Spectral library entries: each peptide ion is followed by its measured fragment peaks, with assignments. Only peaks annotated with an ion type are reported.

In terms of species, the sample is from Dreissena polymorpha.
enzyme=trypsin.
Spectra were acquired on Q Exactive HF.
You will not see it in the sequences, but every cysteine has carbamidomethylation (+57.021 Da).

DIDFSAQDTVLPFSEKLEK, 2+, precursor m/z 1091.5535
```text
201.124: 32% (a2)
229.118: 23% (b2)
235.107: 10% (int FS)
263.104: 10% (int DF)
276.156: 6% (y2)
344.146: 50% (b3)
345.143: 9% (int QDT)
350.132: 10% (int DFS)
389.240: 6% (y3)
461.204: 9% (int PFSE)
491.214: 8% (b4)
517.334: 14% (y4)
560.235: 6% (b5-18)
578.246: 9% (b5)
589.301: 21% (int PFSEK)
631.273: 6% (b6-18)
649.283: 7% (b6)
702.385: 17% (int PFSEKL)
733.412: 13% (y6)
959.512: 7% (y8-18)
975.413: 5% (b9-18)
977.531: 100% (y8)
1189.696: 12% (y10)
1290.732: 18% (y11)
1405.747: 23% (y12)
1516.786: 12% (y13-17)
1518.728: 6% (b14-18)
1533.815: 12% (y13)
1604.862: 10% (y14)
1691.889: 11% (y15)
```
Posterior probability: 99%

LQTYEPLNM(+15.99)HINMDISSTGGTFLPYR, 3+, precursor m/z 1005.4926
```text
225.122: 37% (b2-17)
237.123: 44% (int TY-28)
242.150: 100% (b2)
265.118: 28% (int TY)
293.115: 8% (int YE)
325.188: 46% (b3-18)
343.197: 36% (b3)
394.160: 18% (int TYE)
418.208: 10% (y3-17)
435.235: 67% (y3)
593.287: 9% (y11^2+)
695.393: 10% (y5)
853.450: 24% (y7)
886.440: 20% (y16^2+)
910.479: 49% (y8)
1011.521: 26% (y9)
1098.572: 40% (y10)
1158.571: 38% (y21-64^2+)
1167.568: 8% (y11-18)
1185.584: 71% (y11)
1190.571: 40% (y21^2+)
1298.683: 45% (y12)
1413.702: 35% (y13)
1544.736: 21% (y14)
1658.797: 46% (y15)
1771.859: 24% (y16)
```
Posterior probability: 85%